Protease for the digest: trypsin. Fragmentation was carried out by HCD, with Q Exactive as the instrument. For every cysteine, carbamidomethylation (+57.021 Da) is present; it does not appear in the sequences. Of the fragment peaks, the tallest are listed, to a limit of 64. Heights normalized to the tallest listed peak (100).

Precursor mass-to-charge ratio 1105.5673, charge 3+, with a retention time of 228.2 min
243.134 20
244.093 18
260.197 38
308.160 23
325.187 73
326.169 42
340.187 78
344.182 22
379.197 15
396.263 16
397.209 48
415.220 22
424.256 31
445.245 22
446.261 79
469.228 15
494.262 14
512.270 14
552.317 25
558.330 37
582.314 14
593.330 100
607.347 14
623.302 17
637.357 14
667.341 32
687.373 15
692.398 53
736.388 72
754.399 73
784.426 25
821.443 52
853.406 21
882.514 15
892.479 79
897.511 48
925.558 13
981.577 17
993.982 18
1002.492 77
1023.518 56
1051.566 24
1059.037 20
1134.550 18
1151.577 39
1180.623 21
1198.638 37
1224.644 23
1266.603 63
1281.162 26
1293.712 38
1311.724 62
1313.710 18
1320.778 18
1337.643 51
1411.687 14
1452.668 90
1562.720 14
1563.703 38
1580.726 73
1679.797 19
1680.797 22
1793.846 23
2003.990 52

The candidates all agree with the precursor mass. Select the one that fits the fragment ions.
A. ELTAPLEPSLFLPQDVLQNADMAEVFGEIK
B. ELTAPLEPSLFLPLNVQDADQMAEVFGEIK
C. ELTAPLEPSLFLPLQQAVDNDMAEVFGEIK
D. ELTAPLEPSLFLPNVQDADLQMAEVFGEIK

B fits best. Matched b and y ions: 19 for A, 26 for B, 20 for C and 20 for D.

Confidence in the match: 0.99
Identified fragments: y2 (260.197), y4 (446.261), y5 (593.330), y6 (692.398), y7 (821.443), y8 (892.479), y9 (1023.518), y10 (1151.577), y11 (1266.603), y12 (1337.643), y13 (1452.668), y14 (1580.726), y15 (1679.797), y16 (1793.846), y18 (2003.990), y18²⁺ (1002.492), y19²⁺ (1059.037), y23²⁺ (1281.162), b2 (243.134), b3 (344.182), b4 (415.220), b5 (512.270), b7 (754.399), b10 (1051.566), b11 (1198.638), b12 (1311.724), y10-NH3 (1134.550), y14-H2O (1562.720), y14-NH3 (1563.703), y18-NH3²⁺ (993.982), b3-H2O (326.169), b4-H2O (397.209), b5-H2O (494.262), b6-H2O (607.347), b7-H2O (736.388), b11-H2O (1180.623), b12-H2O (1293.712), internal QD (244.093), internal PLN (325.187), internal PLE (340.187), internal PLNV (424.256), internal PSLF (445.245), internal PLNVQ (552.317), internal PSLFL (558.330), internal PLEPSL (637.357), internal PLNVQD (667.341), y15 M+1 (1680.797)